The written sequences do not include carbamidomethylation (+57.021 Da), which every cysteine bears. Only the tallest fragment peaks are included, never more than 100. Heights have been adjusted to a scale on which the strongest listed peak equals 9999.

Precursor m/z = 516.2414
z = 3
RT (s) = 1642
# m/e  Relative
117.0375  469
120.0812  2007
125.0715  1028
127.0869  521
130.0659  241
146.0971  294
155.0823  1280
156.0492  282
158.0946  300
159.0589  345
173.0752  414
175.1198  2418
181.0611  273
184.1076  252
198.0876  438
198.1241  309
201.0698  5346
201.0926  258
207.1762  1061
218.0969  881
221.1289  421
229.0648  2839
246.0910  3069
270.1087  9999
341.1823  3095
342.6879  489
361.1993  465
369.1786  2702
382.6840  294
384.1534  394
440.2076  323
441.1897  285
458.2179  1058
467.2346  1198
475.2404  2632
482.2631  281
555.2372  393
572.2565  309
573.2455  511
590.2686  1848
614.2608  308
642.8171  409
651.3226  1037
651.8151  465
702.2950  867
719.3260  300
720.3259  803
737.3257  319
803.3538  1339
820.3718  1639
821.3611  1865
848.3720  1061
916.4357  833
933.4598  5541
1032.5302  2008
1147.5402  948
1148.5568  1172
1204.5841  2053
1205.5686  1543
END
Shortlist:
- MNPGDVIT[-18.0106]FDNWR [85%]
Elemental formula: C69H99N19O20S; Calculated monoisotopic mass: 1545.7034 Da; Precursor error: -0.7 ppm; Matched intensity: 68%; Source protein: Gamma-butyrobetaine dioxygenase (BBOX1, O75936); Location: 332-344; Taxon: Homo sapiens
Identified fragments: 270.1087: int(PGD); 933.4598: y7; 246.0910: b2; 229.0648: b2-NH3; 369.1786: y5 2+; 475.2404: y3; 175.1198: y1; 1204.5841: y10; 1032.5302: y8; 120.0812: immonium F; 590.2686: y4; 820.3718: y6; 803.3538: y6-NH3; 155.0823: int(PG); 467.2346: y7 2+; 458.2179: y3-NH3; 651.3226: y11 2+; 1147.5402: y9; 218.0969: a2; 916.4357: y7-NH3; 127.0869: int(PG-CO); 573.2455: y4-NH3; 361.1993: y2; 384.1534: int(NPGD); 737.3257: y5; 572.2565: y4-H2O; 614.2608: b6; 158.0946: y1-NH3; 719.3260: y5-H2O; 482.2631: int(PGDVI)

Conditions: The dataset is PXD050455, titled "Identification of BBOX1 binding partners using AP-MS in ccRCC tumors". The sample was obtained from Homo sapiens. Recorded for this sample: material: cell-derived xenograft tumor; extract: HA-agarose immunoprecipitate, tryptic digest. Peptides were generated by digestion with trypsin. MS instrument: Q Exactive HF | fragmentation: HCD.